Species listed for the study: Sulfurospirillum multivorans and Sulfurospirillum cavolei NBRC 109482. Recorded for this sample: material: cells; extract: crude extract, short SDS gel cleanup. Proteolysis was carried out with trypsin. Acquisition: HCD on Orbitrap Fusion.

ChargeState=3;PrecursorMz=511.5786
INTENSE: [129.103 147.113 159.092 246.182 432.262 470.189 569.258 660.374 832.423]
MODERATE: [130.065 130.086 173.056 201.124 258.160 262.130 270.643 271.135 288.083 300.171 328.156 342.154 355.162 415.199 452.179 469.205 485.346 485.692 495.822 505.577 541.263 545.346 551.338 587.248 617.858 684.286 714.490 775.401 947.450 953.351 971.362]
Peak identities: 147.113: y1 +K, 246.182: y2 +V, 432.262: y3 +W, 545.346: y4 +L, 660.374: y5 +D, 775.401: y6 +D, 832.423: y7 +G, 947.450: y8 +D, 129.103: y1-H2O, 130.086: y1-NH3, 355.162: b3-NH3, 469.205: b4-H2O, 470.189: b4-NH3, 569.258: b5-NH3, 684.286: b6-NH3, 342.154: b6-H2O²⁺, 971.362: b9-NH3, 485.692: b9-H2O²⁺, 505.577: precursor-H2O³⁺, 173.056: int(DG), 288.083: int(DGD), 300.171: int(LW), 415.199: int(DLW), 159.092: W immonium
Possible peptides:
#1 QDKDVDGDDLWVK - 0.99
PTMs: none; Theoretical neutral mass: 1531.7155 Da; Mass error: -1.0 ppm; Share of listed intensity explained: 78%; Cleavages seen: 8 of 12; Observed mass: 1531.714 Da